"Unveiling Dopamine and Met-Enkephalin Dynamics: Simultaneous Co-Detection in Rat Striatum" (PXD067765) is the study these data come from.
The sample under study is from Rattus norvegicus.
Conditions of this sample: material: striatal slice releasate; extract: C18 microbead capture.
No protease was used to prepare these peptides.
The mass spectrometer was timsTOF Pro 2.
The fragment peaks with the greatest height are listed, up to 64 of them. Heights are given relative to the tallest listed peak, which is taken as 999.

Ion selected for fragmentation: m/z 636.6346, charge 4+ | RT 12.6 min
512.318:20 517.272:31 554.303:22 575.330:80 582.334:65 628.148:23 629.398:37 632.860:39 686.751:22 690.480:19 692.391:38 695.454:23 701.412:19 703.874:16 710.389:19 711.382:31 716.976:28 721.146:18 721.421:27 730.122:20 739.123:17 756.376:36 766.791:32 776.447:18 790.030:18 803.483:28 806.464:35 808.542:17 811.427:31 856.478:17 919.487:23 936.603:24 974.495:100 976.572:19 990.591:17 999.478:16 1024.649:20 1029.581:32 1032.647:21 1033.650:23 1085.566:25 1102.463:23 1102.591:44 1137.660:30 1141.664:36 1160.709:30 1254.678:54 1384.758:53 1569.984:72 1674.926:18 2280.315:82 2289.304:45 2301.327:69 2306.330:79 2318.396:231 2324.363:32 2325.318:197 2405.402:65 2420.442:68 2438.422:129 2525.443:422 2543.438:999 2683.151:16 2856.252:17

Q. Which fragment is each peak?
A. 554.303: y(5), 710.389: y(6) +R, 811.427: y(7) +T, 974.495: y(8) +Y, 1102.591: y(9) +K, 692.391: y(12)^2+ +PAI, 806.464: b(7), 1032.647: b(9) +IL, 1160.709: b(10) +K, 629.398: b(11)^2+ +P, 721.421: b(13)^2+ +AI, 1569.984: b(14) +K, 730.122: b(19)^3+, 2325.318: b(20) +H, 2438.422: b(21) +L, 1085.566: y(9)-NH3, 2301.327: y(20)-H2O, 2420.442: b(21)-H2O, 695.454: internal PSRKLI, 1033.650: b(9) 13C

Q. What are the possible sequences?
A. HSPSRKLILKPAIKYTRPTHLS
Confidence: strong, 90%

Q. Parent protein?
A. Microtubule-associated protein 2 (Map2, P15146), residues 1486 to 1507.